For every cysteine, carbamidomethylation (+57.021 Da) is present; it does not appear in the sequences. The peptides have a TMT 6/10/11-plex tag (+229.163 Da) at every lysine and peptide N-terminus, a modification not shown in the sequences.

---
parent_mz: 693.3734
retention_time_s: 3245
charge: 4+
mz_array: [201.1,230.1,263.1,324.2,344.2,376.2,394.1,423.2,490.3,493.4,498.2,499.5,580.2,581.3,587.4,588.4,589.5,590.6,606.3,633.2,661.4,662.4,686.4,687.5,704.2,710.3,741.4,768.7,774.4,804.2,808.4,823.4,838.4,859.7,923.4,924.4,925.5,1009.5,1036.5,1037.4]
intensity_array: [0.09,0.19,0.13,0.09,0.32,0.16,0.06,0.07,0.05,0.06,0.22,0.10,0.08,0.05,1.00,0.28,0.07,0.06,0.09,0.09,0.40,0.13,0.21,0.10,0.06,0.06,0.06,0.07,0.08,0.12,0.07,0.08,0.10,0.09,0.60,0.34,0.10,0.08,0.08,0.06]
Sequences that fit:
#1 NPGYFDIQAENLGIWHVPNK [almost certain]
Mods: only the fixed ones
Formula: C123[13C]8H194N30[15N]2O34
Explained intensity: 73%
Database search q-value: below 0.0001
Residues the ladder does not order: P2-G3, E10-I14
Marked peaks:
  587.4 y3
  923.4 b6
  661.4 b4
  924.4 b6 M+1
  344.2 b1
  588.4 y3 M+1
  498.2 b3
  686.4 y4
  376.2 y1
  662.4 b4 M+1
  804.2 y12++
  687.5 y4 M+1
  633.2 a4
  1009.5 y6
  823.4 y5
  1036.5 b7
  808.4 b5
  423.2 b2-H2O
  768.7 y11++
  1037.4 b7 M+1
  490.3 y2

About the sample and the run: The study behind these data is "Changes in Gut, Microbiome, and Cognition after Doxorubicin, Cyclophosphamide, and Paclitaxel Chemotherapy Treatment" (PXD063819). Species of origin: Mus musculus. Protein cleavage by trypsin. The measurements were made on Orbitrap Eclipse. Fragment tolerance: 0.5 m/z.